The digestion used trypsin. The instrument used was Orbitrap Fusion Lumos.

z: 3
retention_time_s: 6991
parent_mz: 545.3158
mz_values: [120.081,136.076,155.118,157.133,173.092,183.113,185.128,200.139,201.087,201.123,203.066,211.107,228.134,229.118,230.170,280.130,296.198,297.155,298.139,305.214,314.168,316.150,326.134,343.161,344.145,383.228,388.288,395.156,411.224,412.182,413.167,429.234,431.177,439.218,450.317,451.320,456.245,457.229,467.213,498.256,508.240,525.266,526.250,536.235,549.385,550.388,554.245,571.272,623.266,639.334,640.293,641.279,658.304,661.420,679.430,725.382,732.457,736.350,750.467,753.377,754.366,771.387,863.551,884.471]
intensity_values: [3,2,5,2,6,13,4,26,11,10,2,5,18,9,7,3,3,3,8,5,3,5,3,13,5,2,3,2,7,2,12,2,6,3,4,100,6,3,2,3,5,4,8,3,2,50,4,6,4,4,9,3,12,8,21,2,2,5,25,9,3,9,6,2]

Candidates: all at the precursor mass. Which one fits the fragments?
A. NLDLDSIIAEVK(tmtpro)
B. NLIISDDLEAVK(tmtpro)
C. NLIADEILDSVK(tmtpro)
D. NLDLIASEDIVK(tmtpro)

Select A (NLDLDSIIAEVK(tmtpro)). Matched ions (b and y): 12 for A, 7 for B, 3 for C and 5 for D.

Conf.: firm, 99%
Assigned peaks:
  157.133 int IA-CO
  173.092 int AE-CO
  183.113 int SI-H2O
  185.128 int IA
  200.139 a2
  201.087 int AE
  201.123 int SI
  203.066 int DS
  211.107 b2-NH3
  228.134 b2
  229.118 int LD
  298.139 int LDS-H2O
  305.214 tag ion
  314.168 int IAE
  316.150 int LDS
  326.134 b3-NH3
  343.161 b3
  344.145 int DLD
  429.234 int LDSI
  431.177 int DLDS
  439.218 b4-NH3
  451.320 y1
  456.245 b4
  457.229 int LDLD
  550.388 y2
  554.245 b5-NH3
  571.272 b5
  640.293 b6-H2O
  641.279 b6-NH3
  658.304 b6
  661.420 y3-H2O
  679.430 y3
  732.457 y4-H2O
  750.467 y4
  753.377 b7-H2O
  754.366 b7-NH3
  771.387 b7
  863.551 y5
  884.471 b8